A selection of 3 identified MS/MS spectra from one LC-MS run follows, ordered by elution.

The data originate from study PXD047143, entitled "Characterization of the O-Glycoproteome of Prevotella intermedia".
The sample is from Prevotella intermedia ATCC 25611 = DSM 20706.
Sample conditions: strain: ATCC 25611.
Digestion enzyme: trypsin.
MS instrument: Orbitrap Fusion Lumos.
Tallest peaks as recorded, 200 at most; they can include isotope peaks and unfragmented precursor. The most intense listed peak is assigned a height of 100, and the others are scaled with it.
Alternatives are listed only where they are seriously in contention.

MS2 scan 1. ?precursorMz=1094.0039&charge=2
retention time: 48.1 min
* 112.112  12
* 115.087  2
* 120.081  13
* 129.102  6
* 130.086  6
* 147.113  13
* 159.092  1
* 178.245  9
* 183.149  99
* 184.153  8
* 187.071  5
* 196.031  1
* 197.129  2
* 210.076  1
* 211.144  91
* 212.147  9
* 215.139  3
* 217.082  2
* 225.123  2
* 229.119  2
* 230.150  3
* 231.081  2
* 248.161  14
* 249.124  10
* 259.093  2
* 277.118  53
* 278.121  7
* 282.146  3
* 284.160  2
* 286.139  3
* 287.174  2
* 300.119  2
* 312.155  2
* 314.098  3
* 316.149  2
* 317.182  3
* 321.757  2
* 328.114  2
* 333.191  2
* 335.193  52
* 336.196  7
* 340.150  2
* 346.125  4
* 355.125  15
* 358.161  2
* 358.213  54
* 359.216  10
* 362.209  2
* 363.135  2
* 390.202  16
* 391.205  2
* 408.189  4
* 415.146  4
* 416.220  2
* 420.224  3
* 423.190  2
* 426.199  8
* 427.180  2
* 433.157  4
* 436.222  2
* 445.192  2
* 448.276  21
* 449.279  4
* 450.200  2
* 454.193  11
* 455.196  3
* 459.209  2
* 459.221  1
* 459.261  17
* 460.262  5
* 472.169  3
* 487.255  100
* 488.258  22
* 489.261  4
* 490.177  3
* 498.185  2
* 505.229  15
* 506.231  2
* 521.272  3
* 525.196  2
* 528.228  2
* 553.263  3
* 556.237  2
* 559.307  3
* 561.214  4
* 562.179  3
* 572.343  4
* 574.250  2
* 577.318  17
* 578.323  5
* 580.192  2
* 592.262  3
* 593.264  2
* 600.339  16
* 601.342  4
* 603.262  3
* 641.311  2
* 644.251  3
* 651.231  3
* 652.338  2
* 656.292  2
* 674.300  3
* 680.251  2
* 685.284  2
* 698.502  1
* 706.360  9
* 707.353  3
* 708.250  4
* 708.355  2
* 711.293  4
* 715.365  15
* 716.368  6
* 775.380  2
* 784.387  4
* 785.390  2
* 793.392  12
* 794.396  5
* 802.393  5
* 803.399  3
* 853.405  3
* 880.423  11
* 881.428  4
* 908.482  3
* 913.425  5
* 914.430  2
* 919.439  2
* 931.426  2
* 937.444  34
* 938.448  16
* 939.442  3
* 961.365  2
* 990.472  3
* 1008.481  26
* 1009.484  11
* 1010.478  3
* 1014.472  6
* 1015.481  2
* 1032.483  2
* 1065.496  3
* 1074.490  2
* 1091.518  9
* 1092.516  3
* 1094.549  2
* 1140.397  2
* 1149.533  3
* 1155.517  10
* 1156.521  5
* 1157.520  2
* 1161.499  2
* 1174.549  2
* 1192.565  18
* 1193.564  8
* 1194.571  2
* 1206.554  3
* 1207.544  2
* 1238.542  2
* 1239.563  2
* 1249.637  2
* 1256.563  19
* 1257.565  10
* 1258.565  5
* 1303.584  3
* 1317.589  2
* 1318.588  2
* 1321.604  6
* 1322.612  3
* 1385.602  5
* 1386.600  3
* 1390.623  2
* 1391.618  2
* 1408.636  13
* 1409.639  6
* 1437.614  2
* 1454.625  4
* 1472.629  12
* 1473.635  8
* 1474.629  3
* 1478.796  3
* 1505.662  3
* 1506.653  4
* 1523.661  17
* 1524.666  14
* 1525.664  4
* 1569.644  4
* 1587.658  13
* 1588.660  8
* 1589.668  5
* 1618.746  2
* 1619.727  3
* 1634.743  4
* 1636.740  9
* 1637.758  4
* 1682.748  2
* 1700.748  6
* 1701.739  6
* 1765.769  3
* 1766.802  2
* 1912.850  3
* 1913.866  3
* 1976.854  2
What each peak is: [(120.081, "imm(F)"), (129.102, "y1-H2O"), (130.086, "y1-NH3"), (147.113, "y1"), (183.149, "a2"), (184.153, "a2 13C"), (211.144, "b2"), (212.147, "b2 13C"), (217.082, "internal-SE"), (229.119, "internal-ID"), (230.150, "y2-H2O"), (248.161, "y2"), (249.124, "internal-FE-CO"), (259.093, "internal-EE"), (277.118, "internal-FE"), (278.121, "internal-FE 13C"), (316.149, "internal-IDS"), (317.182, "y3-H2O"), (328.114, "internal-SEE-H2O"), (335.193, "y3"), (336.196, "y3 13C"), (340.150, "internal-EID-H2O"), (346.125, "internal-SEE"), (358.161, "internal-EID"), (358.213, "b3"), (359.216, "b3 13C"), (363.135, "internal-M[Oxidation]AGS"), (390.202, "internal-IFE"), (391.205, "internal-IFE 13C"), (433.157, "internal-DSET"), (445.192, "internal-EIDS"), (448.276, "y4"), (449.279, "y4 13C"), (459.209, "internal-SEEI"), (459.261, "a4"), (460.262, "a4 13C"), (487.255, "b4"), (488.258, "b4 13C"), (489.261, "b4 13C2"), (505.229, "internal-FEID"), (506.231, "internal-FEID 13C"), (559.307, "y5-H2O"), (572.343, "a5"), (577.318, "y5"), (578.323, "y5 13C"), (600.339, "b5"), (601.342, "b5 13C"), (706.360, "y6"), (715.365, "b6"), (716.368, "b6 13C"), (775.380, "y7-H2O"), (784.387, "b7-H2O"), (785.390, "b7-H2O 13C"), (793.392, "y7"), (794.396, "y7 13C"), (802.393, "b7"), (803.399, "b7 13C"), (880.423, "y8"), (881.428, "y8 13C"), (913.425, "b8-H2O"), (914.430, "b8-H2O 13C"), (919.439, "y9-H2O"), (931.426, "b8"), (937.444, "y9"), (938.448, "y9 13C"), (990.472, "y10-H2O"), (1008.481, "y10"), (1009.484, "y10 13C"), (1010.478, "y10 13C2"), (1014.472, "b9-H2O"), (1015.481, "b9-H2O 13C"), (1032.483, "b9"), (1091.518, "y11-CH4SO"), (1092.516, "y11-CH4SO 13C"), (1155.517, "y11"), (1156.521, "y11 13C"), (1157.520, "y11 13C2"), (1161.499, "b10-H2O"), (1192.565, "y12-CH4SO"), (1193.564, "y12-CH4SO 13C"), (1194.571, "y12-CH4SO 13C2"), (1238.542, "y12-H2O"), (1256.563, "y12"), (1257.565, "y12 13C"), (1258.565, "y12 13C2"), (1321.604, "y13-CH4SO"), (1322.612, "y13-CH4SO 13C"), (1385.602, "y13"), (1386.600, "y13 13C"), (1408.636, "y14-CH4SO"), (1409.639, "y14-CH4SO 13C"), (1454.625, "y14-H2O"), (1472.629, "y14"), (1473.635, "y14 13C"), (1474.629, "y14 13C2"), (1523.661, "y15-CH4SO"), (1524.666, "y15-CH4SO 13C"), (1525.664, "y15-CH4SO 13C2"), (1569.644, "y15-H2O"), (1587.658, "y15"), (1588.660, "y15 13C"), (1589.668, "y15 13C2"), (1636.740, "y16-CH4SO"), (1637.758, "y16-CH4SO 13C"), (1682.748, "y16-H2O"), (1700.748, "y16"), (1701.739, "y16 13C"), (1912.850, "y18-CH4SO"), (1913.866, "y18-CH4SO 13C"), (1976.854, "y18")]
Best hit: [Delta:H(2)C(2)]-AIFEIDSETM[Oxidation]AGSSEEISTK (fairly confident, 90%)
Mods: an acetaldehyde adduct on the N-terminus and oxidation on M10

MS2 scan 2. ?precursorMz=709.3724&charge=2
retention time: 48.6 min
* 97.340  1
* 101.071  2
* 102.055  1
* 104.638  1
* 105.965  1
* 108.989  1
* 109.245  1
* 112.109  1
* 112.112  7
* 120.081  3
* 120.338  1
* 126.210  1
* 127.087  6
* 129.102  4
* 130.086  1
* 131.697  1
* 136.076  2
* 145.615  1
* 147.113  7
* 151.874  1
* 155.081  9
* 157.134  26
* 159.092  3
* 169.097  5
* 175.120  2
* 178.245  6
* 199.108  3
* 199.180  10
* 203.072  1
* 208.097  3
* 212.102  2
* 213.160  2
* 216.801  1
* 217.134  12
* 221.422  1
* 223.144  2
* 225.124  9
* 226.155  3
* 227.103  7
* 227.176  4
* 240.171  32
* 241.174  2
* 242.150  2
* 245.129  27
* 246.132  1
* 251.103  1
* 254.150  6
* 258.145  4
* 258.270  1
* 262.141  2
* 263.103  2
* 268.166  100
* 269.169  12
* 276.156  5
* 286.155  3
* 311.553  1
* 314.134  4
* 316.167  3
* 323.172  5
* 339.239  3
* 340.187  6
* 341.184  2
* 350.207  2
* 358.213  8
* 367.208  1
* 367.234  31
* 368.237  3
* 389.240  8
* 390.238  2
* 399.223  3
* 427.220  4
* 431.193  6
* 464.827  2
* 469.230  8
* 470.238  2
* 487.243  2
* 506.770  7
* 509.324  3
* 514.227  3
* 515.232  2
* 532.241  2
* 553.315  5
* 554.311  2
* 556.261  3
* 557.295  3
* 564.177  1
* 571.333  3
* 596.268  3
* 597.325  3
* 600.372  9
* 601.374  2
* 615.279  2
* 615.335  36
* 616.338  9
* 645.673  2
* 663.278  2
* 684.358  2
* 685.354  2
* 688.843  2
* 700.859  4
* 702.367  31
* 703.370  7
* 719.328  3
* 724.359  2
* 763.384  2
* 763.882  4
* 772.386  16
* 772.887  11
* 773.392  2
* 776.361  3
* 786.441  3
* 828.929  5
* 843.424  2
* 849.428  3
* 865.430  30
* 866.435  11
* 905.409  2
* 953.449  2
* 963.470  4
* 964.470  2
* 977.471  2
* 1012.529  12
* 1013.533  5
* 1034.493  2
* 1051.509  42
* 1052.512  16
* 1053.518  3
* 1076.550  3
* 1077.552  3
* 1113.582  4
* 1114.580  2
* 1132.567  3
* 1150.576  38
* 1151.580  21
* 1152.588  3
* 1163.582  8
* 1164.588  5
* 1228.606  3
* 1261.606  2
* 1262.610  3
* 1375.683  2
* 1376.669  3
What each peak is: [(101.071, "imm(Q)"), (102.055, "imm(E)"), (112.112, "a1"), (129.102, "y1-H2O"), (130.086, "y1-NH3"), (136.076, "imm(Y)"), (147.113, "y1"), (159.092, "imm(W)"), (199.108, "internal-PE-CO"), (227.103, "internal-PE"), (240.171, "a2"), (241.174, "a2 13C"), (251.103, "internal-YS"), (258.145, "y2-H2O"), (268.166, "b2"), (269.169, "b2 13C"), (276.156, "y2"), (286.155, "internal-VW"), (314.134, "internal-SPE"), (339.239, "a3"), (340.187, "internal-PEL"), (350.207, "b3-NH3"), (367.234, "b3"), (368.237, "b3 13C"), (389.240, "y3"), (427.220, "internal-SPEL"), (469.230, "internal-PELE"), (470.238, "internal-PELE 13C"), (553.315, "b4"), (597.325, "y5-H2O"), (615.335, "y5"), (616.338, "y5 13C"), (684.358, "y6-H2O"), (700.859, "precursor-NH3(2+)"), (702.367, "y6"), (703.370, "y6 13C"), (865.430, "y7"), (866.435, "y7 13C"), (1034.493, "y8-NH3"), (1051.509, "y8"), (1052.512, "y8 13C"), (1053.518, "y8 13C2"), (1132.567, "y9-H2O"), (1150.576, "y9"), (1151.580, "y9 13C"), (1152.588, "y9 13C2"), (1261.606, "y10-NH3"), (1262.610, "y10-NH3 13C")]
Best hit: [Delta:H(2)C(2)]-LQVWYSPELEK (fairly confident, 85%)
Mods: an acetaldehyde adduct on the N-terminus

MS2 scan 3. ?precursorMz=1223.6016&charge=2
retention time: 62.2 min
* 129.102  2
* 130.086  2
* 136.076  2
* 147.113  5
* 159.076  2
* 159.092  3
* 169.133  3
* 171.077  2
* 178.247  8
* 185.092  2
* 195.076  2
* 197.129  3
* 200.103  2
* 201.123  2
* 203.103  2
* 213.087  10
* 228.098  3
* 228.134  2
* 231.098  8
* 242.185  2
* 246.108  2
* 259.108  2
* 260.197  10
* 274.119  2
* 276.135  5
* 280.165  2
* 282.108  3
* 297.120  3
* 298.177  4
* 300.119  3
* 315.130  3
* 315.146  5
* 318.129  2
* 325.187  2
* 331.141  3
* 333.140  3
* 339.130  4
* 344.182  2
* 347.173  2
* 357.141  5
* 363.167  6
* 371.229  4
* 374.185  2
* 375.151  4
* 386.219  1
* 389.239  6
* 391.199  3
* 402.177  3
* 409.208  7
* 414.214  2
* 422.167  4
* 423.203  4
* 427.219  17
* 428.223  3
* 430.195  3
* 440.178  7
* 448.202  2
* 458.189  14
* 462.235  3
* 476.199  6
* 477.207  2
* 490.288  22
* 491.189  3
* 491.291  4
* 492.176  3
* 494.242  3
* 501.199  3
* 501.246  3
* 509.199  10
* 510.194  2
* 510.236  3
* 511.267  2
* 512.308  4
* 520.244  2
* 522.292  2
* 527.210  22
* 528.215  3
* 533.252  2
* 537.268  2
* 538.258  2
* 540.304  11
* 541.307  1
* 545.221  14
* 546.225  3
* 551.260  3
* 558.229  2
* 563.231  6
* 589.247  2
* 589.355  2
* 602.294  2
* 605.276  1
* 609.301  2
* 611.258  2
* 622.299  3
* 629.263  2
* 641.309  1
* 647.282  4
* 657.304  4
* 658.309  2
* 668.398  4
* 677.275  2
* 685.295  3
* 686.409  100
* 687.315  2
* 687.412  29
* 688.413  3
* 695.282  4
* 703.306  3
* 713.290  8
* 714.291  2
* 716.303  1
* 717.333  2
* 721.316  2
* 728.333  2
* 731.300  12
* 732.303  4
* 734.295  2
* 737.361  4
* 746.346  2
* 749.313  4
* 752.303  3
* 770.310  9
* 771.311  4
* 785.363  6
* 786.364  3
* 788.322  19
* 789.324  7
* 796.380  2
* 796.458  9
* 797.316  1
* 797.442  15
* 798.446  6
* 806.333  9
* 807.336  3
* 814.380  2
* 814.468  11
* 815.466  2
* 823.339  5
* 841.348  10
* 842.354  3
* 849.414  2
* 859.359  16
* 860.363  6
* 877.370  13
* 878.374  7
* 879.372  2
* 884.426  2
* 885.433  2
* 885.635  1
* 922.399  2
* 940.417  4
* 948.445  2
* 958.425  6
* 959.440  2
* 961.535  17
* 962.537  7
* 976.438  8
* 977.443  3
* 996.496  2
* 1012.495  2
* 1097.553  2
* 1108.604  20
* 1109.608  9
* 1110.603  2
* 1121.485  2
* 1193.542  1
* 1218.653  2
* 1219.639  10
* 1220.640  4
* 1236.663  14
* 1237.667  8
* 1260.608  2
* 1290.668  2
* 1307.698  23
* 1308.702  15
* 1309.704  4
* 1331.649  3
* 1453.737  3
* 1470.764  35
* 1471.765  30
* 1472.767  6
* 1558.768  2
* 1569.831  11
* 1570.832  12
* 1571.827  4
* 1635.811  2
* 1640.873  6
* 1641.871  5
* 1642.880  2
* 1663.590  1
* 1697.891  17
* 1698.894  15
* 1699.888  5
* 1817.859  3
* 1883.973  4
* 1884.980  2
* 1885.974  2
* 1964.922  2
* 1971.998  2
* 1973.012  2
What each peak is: [(129.102, "y1-H2O"), (130.086, "y1-NH3"), (136.076, "imm(Y)"), (147.113, "y1"), (159.076, "internal-GT"), (159.092, "imm(W)"), (169.133, "internal-PV-CO"), (197.129, "internal-PV"), (200.103, "internal-AQ"), (201.123, "internal-VT"), (203.103, "a2"), (213.087, "b2-H2O"), (228.098, "internal-SGT-H2O"), (228.134, "internal-GAV"), (231.098, "b2"), (242.185, "y2-H2O"), (246.108, "internal-SGT"), (260.197, "y2"), (274.119, "internal-SW"), (276.135, "internal-QF"), (280.165, "internal-PVT-H2O"), (298.177, "internal-PVT"), (300.119, "b3-H2O"), (315.146, "internal-WGA"), (318.129, "b3"), (325.187, "internal-QPV"), (331.141, "internal-SWG"), (333.140, "internal-SSGT"), (344.182, "internal-TEI"), (347.173, "internal-AQF"), (357.141, "b4-H2O"), (363.167, "internal-YAQ"), (371.229, "y3-H2O"), (375.151, "b4"), (389.239, "y3"), (391.199, "internal-GAVY"), (402.177, "internal-SWGA"), (414.214, "internal-WGAV"), (423.203, "internal-QFF"), (427.219, "internal-PVTE"), (428.223, "internal-PVTE 13C"), (448.202, "a5"), (458.189, "b5-H2O"), (462.235, "internal-VYAQ"), (476.199, "b5"), (477.207, "b5 13C"), (490.288, "y4"), (491.291, "y4 13C"), (494.242, "internal-AQFF"), (510.236, "internal-YAQF"), (540.304, "internal-PVTEI"), (541.307, "internal-PVTEI 13C"), (545.221, "b6-H2O"), (546.225, "b6-H2O 13C"), (551.260, "internal-QFFQ"), (563.231, "b6"), (589.355, "y5"), (668.398, "y6-H2O"), (686.409, "y6"), (687.412, "y6 13C"), (688.413, "y6 13C2"), (721.316, "a7"), (731.300, "b7-H2O"), (732.303, "b7-H2O 13C"), (749.313, "b7"), (788.322, "b8-H2O"), (789.324, "b8-H2O 13C"), (796.458, "y7-H2O"), (797.442, "y7-NH3"), (798.446, "y7-NH3 13C"), (806.333, "b8"), (807.336, "b8 13C"), (814.468, "y7"), (815.466, "y7 13C"), (859.359, "b9-H2O"), (860.363, "b9-H2O 13C"), (877.370, "b9"), (878.374, "b9 13C"), (879.372, "b9 13C2"), (948.445, "a10"), (958.425, "b10-H2O"), (961.535, "y8"), (962.537, "y8 13C"), (976.438, "b10"), (977.443, "b10 13C"), (1108.604, "y9"), (1109.608, "y9 13C"), (1110.603, "y9 13C2"), (1121.485, "b11-H2O"), (1218.653, "y10-H2O"), (1219.639, "y10-NH3"), (1220.640, "y10-NH3 13C"), (1236.663, "y10"), (1237.667, "y10 13C"), (1290.668, "y11-NH3"), (1307.698, "y11"), (1308.702, "y11 13C"), (1309.704, "y11 13C2"), (1453.737, "y12-NH3"), (1470.764, "y12"), (1471.765, "y12 13C"), (1472.767, "y12 13C2"), (1569.831, "y13"), (1570.832, "y13 13C"), (1571.827, "y13 13C2"), (1640.873, "y14"), (1641.871, "y14 13C"), (1642.880, "y14 13C2"), (1697.891, "y15"), (1698.894, "y15 13C"), (1699.888, "y15 13C2"), (1883.973, "y16"), (1884.980, "y16 13C"), (1885.974, "y16 13C2")]
Best hit: [Acetyl]-TSSGTSWGAVYAQFFQPVTEIK (fairly confident, 85%)
Mods: acetylation on the N-terminus